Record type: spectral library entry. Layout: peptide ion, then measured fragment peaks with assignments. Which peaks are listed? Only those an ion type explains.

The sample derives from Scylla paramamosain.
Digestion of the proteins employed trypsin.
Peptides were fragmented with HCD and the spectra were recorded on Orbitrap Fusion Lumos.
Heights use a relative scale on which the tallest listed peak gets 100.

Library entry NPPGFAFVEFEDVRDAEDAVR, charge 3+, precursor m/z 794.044
102.0550|13 immonium E
112.0870|7 immonium R-NH3
120.0808|100 immonium F
158.0924|9 y1-NH3
175.1189|62 y1
184.1080|18 a2
195.0766|7 b2-NH3
212.1030|12 b2
276.1343|10 internal GFA
292.1292|6 b3-NH3
302.1498|24 internal PGF
345.2245|37 y3
371.2064|6 internal DVR
373.1866|12 internal PGFA
460.2515|9 y4
515.7675|46 y9 2+
520.2555|7 internal PGFAF
660.3301|20 y6
711.3348|13 y12 2+
775.3594|12 y7
825.3887|9 y14 2+
898.9250|12 y15 2+
934.4420|10 y16 2+
1013.4944|6 y9-NH3
1030.5288|6 y9
1036.4879|10 y18 2+
1085.0159|22 y19 2+
1404.6385|6 y12-NH3
Assignment confidence: confident